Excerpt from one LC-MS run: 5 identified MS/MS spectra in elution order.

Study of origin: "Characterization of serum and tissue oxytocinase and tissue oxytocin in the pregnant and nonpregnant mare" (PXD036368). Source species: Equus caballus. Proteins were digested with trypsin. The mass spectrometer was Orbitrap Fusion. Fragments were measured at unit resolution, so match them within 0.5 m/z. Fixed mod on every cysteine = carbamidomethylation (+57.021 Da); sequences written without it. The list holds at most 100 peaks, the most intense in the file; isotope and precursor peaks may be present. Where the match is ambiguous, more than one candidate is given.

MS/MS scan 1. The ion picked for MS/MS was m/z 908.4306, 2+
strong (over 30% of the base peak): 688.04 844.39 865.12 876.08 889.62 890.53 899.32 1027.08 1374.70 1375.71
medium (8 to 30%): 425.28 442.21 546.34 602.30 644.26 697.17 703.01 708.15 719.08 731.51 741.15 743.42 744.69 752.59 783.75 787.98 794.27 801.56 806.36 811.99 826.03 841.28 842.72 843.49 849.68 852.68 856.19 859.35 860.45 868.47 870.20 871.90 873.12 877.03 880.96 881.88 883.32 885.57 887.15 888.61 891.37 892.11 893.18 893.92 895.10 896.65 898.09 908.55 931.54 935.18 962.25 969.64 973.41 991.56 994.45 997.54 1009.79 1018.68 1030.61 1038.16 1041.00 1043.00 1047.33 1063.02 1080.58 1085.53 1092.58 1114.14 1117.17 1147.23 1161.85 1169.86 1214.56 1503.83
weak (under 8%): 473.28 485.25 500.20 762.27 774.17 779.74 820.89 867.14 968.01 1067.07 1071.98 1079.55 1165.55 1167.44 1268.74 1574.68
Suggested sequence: LQAEPSCVAEEEQGLR, 99%
Formula: C74H122N22O29S; Explained intensity: 30%; Measured neutral mass: 1814.847 Da
Matched peaks:
1374.70	y12
899.32	p-18^2
1375.71	y12 13C
688.04	y12^2
787.98	y14^2
931.54	y8
442.21	b4
752.59	y13^2
602.30	y5
885.57	b8
860.45	y7
1503.83	y13
1214.56	b11
868.47	b8-17
1085.53	b10
1030.61	y9
731.51	y6
425.28	b4-17
1574.68	y14
473.28	y4

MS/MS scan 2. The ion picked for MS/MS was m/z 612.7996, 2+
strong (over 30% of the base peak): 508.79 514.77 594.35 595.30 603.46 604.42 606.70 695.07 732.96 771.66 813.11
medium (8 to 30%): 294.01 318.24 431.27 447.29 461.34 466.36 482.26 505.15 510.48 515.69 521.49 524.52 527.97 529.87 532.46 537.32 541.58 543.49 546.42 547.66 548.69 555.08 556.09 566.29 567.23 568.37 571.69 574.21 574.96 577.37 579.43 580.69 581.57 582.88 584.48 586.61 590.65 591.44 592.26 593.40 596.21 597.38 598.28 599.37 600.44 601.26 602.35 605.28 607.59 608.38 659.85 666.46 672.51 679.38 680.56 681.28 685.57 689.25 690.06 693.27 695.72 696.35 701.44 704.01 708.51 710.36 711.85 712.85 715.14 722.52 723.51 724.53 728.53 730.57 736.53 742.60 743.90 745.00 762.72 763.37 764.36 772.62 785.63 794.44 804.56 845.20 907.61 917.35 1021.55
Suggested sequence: LGM[+15.9949]LDAFEQGK, 90%
Formula: C53H85N13O18S; Explained intensity: 12%; Measured neutral mass: 1223.585 Da
Matched peaks:
603.46	p-18^2
794.44	y7
907.61	y8
679.38	y6
461.34	y4
546.42	b5
431.27	b4
764.36	b7
1021.55	b9
318.24	b3

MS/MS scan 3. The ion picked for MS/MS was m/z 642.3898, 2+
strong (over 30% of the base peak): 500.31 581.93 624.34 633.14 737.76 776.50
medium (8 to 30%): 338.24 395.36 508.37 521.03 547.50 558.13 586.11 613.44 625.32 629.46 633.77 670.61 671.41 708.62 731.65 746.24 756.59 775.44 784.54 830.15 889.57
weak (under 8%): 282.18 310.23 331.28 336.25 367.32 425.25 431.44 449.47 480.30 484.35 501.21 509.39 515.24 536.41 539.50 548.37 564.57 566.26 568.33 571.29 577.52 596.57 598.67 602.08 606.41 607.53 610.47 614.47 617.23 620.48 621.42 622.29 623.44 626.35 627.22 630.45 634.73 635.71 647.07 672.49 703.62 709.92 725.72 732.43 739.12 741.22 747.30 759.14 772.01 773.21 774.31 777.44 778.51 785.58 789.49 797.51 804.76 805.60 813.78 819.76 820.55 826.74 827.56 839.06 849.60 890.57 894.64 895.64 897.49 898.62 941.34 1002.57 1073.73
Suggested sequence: IPALLYLPQQK, 99%
Formula: C62H102N14O15; Explained intensity: 33%; Measured neutral mass: 1282.765 Da
Matched peaks:
776.50	y6
500.31	y4
633.14	p-18^2
586.11	y10^2
671.41	b6
889.57	y7
784.54	b7
613.44	y5
508.37	b5
395.36	b4
756.59	a7
367.32	a4
890.57	y7 13C
282.18	b3
1073.73	y9
777.44	y6 13C
785.58	b7 13C
1002.57	y8
672.49	b6 13C
501.21	y4 13C
509.39	b5 13C
614.47	y5 13C

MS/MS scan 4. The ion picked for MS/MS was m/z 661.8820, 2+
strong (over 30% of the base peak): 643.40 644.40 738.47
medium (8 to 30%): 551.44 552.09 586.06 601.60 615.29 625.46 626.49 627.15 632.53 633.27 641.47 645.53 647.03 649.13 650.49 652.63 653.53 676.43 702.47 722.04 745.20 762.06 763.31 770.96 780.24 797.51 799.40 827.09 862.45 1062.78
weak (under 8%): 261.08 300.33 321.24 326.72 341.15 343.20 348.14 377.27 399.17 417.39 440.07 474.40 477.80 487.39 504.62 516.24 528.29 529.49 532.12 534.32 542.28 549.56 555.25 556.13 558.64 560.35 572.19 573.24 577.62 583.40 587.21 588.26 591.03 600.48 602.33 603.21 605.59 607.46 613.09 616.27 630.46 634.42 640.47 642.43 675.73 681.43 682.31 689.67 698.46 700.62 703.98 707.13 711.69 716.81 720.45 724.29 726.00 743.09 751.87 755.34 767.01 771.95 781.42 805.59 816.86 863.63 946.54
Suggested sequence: FLSIVSSVLTEK, 90%
Formula: C61H103N13O19; Explained intensity: 12%; Measured neutral mass: 1321.749 Da
Matched peaks:
652.63	p-18^2
763.31	y7
1062.78	y10
862.45	y8
676.43	y6
377.27	y3
560.35	b5
261.08	b2
946.54	b9
542.28	b5-18
348.14	b3
863.63	y8 13C

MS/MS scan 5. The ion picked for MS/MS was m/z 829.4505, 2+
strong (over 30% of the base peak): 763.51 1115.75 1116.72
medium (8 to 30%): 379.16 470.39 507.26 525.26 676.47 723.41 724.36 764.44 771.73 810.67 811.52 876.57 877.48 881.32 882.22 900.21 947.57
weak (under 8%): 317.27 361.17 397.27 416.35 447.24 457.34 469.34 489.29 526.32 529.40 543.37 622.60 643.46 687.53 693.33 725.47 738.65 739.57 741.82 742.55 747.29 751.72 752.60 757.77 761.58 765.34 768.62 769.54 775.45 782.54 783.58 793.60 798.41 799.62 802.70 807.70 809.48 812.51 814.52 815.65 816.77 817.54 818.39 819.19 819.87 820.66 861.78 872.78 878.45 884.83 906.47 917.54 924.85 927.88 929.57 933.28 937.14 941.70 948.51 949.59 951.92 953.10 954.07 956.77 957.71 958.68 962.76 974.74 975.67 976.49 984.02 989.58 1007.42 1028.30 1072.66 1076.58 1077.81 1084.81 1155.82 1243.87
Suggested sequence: EPSTQPAAISFLGALR, 99%
Formula: C74H120N20O23; Explained intensity: 34%; Measured neutral mass: 1656.886 Da
Matched peaks:
1115.75	y11
1116.72	y11 13C
763.51	y7
525.26	b5-18
876.57	y8
947.57	y9
676.47	y6
693.33	b7-18
416.35	y4
543.37	b5
948.51	y9 13C
529.40	y5
929.57	y9-18
397.27	b4-18